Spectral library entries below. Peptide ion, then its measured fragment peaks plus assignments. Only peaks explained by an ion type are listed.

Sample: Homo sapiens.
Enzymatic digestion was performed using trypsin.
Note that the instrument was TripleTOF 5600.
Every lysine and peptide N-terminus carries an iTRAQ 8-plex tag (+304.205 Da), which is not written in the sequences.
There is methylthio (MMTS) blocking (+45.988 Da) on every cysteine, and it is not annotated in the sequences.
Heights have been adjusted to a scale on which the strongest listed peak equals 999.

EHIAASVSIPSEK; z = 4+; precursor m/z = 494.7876
110.073[189] <imm H>
286.160[161] <b2++>
305.210[154] <intact tag>
406.260[91] <a1>
413.738[114] <b5++>
434.253[373] <b1>
451.319[999] <y1>
543.314[91] <a2>
562.341[109] <y2-H2O>
571.308[466] <b2>
580.352[169] <y2>
667.390[198] <y3>
755.442[124] <b4>
764.441[111] <y4>
1081.591[119] <b8-H2O>
Confidence: 0.99

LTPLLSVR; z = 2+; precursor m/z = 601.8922
175.121[120] <y1>
257.165[39] <y2-NH3>
274.188[27] <y2>
390.299[33] <a1>
418.299[255] <b1>
501.332[63] <b2-H2O>
519.348[58] <b2>
684.437[209] <y6>
729.475[43] <b4>
785.477[160] <y7>
1202.776[999] <prec>
Confidence: 0.95